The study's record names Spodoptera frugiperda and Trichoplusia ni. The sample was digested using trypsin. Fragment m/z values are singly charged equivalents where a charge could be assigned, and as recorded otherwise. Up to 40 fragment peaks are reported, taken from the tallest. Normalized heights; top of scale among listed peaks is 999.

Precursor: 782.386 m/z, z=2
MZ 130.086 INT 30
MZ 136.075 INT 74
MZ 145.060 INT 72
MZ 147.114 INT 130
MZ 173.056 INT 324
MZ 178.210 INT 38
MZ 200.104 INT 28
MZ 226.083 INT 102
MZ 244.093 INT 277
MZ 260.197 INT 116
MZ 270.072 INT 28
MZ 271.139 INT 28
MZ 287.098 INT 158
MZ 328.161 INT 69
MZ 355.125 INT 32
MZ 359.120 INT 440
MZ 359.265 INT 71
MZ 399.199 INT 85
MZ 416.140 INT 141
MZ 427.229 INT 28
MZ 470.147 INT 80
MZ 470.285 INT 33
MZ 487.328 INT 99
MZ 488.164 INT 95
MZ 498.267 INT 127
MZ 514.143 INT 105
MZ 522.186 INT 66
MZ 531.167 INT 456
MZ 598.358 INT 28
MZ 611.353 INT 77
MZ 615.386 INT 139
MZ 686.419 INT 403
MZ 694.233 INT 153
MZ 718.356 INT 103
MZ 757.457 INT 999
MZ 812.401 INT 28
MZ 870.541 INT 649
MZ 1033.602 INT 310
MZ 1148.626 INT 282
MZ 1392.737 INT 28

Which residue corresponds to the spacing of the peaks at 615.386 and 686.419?
Spacing 71.033 -> alanine (A), residue mass 71.037.

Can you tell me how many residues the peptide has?
The peptide is 13 residues long.

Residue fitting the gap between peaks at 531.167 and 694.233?
The residue matching the gap of 163.066 is tyrosine (Y), residue mass 163.063.

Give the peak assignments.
{"y1 +K": 147.114, "y2 +L": 260.197, "y3 +V": 359.265, "y4 +Q": 487.328, "y5 +Q": 615.386, "y6 +A": 686.419, "y7 +A": 757.457, "y8 +I": 870.541, "y9 +Y": 1033.602, "y10 +D": 1148.626, "b1 +[+43.0058]-E": 173.056, "b2 +N": 287.098, "b3 +E": 416.140, "b4 +D": 531.167, "b5 +Y": 694.233, "y1-NH3": 130.086, "y5-NH3": 598.358, "b2-NH3": 270.072, "b4-NH3": 514.143, "a1": 145.060, "internal-AQ": 200.104, "internal-NE-H2O": 226.083, "internal-NE": 244.093, "internal-AAQ": 271.139, "internal-AQQ": 328.161, "internal-NED": 359.120, "internal-AAQQ": 399.199, "internal-AQQV": 427.229, "internal-NEDY": 522.186, "immonium Y": 136.075}

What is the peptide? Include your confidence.
[+43.0058]-ENEDYIAAQQVLK (confidence 0.90)